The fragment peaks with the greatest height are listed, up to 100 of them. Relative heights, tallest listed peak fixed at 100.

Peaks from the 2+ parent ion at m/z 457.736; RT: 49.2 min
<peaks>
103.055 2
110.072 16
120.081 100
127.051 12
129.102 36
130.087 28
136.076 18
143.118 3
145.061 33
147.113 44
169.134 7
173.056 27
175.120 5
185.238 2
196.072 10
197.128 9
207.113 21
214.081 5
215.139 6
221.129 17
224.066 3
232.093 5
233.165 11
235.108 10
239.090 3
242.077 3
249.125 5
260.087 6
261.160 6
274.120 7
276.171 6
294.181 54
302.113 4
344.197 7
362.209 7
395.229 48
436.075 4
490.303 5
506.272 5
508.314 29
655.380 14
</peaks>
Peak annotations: 147.113 y1 +K; 294.181 y2 +F; 395.229 y3 +T; 508.314 y4 +L; 655.380 y5 +F; 173.056 b2 +DG; 260.087 b3 +S; 129.102 y1-H2O; 130.087 y1-NH3; 276.171 y2-H2O; 490.303 y4-H2O; 242.077 b3-H2O; 145.061 a2; 232.093 a3; 197.128 internal LT-H2O; 207.113 internal SF-CO; 215.139 internal LT; 221.129 internal TF-CO; 233.165 internal FL-CO; 235.108 internal SF; 249.125 internal TF; 261.160 internal FL; 344.197 internal FLT-H2O; 362.209 internal FLT; 120.081 Imm-F
Best hit: DGSFLTFK [99%]
Elemental formula: C43H63N9O13
Cleavages seen: 6 of 7
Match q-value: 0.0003
Observed mass: 913.457 Da

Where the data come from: Sample conditions: organism: Treponema pedis; material: cell pellet. Protease: trypsin. These spectra were measured on Q Exactive.